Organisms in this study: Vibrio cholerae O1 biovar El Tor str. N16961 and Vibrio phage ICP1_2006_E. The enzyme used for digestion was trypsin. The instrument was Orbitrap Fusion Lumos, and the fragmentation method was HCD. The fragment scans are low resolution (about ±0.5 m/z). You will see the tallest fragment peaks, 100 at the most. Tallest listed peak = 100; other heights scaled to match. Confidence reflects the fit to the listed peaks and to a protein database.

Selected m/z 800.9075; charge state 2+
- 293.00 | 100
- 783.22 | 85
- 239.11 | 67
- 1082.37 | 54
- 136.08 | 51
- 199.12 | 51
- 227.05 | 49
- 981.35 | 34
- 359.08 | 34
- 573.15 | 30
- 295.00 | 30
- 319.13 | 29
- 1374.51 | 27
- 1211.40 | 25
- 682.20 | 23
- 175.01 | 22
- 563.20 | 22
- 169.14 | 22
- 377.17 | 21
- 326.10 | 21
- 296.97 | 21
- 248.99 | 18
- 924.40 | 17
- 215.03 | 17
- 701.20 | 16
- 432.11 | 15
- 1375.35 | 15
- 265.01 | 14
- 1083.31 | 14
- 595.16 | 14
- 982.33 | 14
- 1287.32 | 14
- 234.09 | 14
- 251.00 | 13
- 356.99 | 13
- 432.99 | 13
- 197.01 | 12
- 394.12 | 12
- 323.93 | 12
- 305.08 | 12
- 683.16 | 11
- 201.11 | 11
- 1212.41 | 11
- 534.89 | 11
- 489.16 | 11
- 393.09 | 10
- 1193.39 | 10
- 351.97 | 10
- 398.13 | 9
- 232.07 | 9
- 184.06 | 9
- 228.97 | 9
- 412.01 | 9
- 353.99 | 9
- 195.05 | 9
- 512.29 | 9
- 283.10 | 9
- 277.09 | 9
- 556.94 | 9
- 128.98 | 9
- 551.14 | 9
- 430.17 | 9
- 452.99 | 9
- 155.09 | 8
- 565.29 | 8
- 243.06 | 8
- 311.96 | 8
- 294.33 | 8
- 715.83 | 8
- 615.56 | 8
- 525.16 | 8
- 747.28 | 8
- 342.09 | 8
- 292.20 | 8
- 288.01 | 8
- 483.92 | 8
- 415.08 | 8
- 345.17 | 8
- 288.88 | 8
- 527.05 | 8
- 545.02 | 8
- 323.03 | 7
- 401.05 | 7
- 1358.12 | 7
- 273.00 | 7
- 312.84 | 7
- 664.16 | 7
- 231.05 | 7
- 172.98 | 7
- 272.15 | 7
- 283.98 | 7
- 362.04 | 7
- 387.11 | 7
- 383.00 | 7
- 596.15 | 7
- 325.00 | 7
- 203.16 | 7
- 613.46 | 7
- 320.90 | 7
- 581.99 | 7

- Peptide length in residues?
  Peptide length = 14 residues.

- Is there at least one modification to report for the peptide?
  Negative.

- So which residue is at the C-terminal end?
  That is arginine (R).

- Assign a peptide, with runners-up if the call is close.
  - ILYETGNQSYISGR | firm

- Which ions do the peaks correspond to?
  {"y10": 1082.37, "imm Y": 136.08, "a2": 199.12, "b2": 227.05, "y9": 981.35, "y3": 319.13, "y12": 1374.51, "y11": 1211.40, "y6": 682.20, "y1": 175.01, "y8": 924.40, "y2-17": 215.03, "y4": 432.11, "y12 iso1": 1375.35, "y10 iso1": 1083.31, "y5": 595.16, "y9 iso1": 982.33, "y6 iso1": 683.16, "y11 iso1": 1212.41, "y2": 232.07, "y4-17": 415.08, "y6-18": 664.16, "a3": 362.04, "y5 iso1": 596.15}

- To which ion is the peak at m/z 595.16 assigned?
  m/z 595.16 is y5: the last 5 residues (YISGR), charge 1+.

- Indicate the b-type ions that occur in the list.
  b2.

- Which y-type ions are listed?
  y1, y2, y3, y4, y5, y6, y8, y9, y10, y11 and y12.

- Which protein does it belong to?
  Hydrolase, putative (VC_A0877, Q9KL70, Vibrio cholerae), residues 37 to 50.